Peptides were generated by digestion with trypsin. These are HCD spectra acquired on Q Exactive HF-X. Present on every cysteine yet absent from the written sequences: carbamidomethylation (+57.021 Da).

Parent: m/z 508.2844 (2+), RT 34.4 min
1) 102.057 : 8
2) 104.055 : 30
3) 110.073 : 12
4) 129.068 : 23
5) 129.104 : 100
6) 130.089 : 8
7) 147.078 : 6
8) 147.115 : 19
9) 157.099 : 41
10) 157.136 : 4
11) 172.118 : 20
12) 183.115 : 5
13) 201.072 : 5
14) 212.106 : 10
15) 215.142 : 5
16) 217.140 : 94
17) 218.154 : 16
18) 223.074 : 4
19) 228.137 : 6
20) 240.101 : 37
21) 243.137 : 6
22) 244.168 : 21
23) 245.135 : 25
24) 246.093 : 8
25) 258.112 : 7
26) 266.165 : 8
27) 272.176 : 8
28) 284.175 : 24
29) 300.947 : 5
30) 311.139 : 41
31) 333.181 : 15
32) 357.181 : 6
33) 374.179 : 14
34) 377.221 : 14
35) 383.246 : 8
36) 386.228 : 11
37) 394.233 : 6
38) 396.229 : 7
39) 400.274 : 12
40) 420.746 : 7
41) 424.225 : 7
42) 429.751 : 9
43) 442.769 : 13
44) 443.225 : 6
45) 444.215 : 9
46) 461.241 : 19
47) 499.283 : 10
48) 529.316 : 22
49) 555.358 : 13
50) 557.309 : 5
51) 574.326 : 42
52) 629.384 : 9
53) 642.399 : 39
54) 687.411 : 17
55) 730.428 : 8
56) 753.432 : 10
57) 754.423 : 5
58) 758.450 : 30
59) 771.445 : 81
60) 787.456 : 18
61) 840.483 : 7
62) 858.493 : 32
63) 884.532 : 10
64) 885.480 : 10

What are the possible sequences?
EQALLQDAK
Reliability: 0.99

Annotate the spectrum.
129.104: y(1)-H2O, 574.326: y(5), 311.139: b(3)-H2O, 240.101: b(2)-H2O, 758.450: y(7), 147.115: y(1), 461.241: y(4), 687.411: y(6), 218.154: y(2), 333.181: y(3), 444.215: y(4)-NH3, 102.057: a(1), 130.089: y(1)-NH3, 424.225: b(4)-H2O, 258.112: b(2), 357.181: int(LQD)
Probably co-isolated: MIEIEKPR (2+, m/z 508.29): 245.135: b(2), 272.176: y(2), 374.179: b(3), 400.274: y(3), 529.316: y(4), 642.399: y(5), 771.445: y(6), 884.532: y(7)